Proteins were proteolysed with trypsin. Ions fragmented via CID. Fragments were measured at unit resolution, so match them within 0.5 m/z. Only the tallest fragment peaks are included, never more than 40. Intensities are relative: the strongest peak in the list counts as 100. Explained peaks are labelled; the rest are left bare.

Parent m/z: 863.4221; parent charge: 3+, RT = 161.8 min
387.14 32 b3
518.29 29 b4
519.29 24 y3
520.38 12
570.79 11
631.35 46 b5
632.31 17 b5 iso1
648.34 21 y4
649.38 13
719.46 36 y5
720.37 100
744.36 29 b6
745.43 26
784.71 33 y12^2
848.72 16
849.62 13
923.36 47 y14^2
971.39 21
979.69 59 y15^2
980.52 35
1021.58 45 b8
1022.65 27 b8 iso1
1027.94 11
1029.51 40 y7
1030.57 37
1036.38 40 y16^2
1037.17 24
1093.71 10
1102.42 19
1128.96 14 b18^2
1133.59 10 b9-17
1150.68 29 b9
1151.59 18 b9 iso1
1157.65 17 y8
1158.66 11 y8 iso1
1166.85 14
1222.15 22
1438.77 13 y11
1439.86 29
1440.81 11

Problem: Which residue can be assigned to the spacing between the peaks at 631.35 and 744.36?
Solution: The distance between the peaks is 113.01, which fits the residue mass of leucine or isoleucine (L/I), 113.08.

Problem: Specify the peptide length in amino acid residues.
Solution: The peptide has 20 residues.

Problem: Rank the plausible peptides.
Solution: (carb)-TIEMLINYEPALQYFAEWWK
P(correct): 85%
Alternatives: anything else (15%)